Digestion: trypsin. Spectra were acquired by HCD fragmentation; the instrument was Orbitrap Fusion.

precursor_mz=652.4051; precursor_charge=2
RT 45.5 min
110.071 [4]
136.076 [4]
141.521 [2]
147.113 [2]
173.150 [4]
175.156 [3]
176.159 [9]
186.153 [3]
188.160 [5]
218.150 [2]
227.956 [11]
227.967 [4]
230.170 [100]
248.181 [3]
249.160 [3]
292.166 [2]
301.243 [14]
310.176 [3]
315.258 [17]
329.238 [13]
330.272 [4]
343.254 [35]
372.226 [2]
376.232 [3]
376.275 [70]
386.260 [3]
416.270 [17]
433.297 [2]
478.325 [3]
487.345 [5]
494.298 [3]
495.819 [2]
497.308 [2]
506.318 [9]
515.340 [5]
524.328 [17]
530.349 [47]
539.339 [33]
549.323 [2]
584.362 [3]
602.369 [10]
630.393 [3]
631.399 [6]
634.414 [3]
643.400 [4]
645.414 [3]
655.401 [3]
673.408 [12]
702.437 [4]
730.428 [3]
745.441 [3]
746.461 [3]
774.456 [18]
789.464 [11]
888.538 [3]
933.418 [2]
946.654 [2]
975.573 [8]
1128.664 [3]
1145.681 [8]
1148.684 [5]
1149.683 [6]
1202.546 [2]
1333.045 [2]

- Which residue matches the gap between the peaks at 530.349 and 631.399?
  For a gap of 101.050, the match is threonine (T), with residue mass 101.048.

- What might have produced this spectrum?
  (tmt)-VSVSATPGK(tmt)
Probability: 0.99

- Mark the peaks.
  230.170	whole tag
376.275	y1
530.349	y3
774.456	b6
416.270	b2
301.243	a1
329.238	b1
673.408	b5
789.464	y6
602.369	b4
975.573	y8
631.399	y4
515.340	b3
487.345	a3
702.437	y5
643.400	precursor-H2O++
655.401	b5-H2O
746.461	a6
645.414	a5
888.538	y7
584.362	b4-H2O
433.297	y2

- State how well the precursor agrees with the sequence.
  That is an error of +3.3 ppm, since the calculated m/z is 652.4029.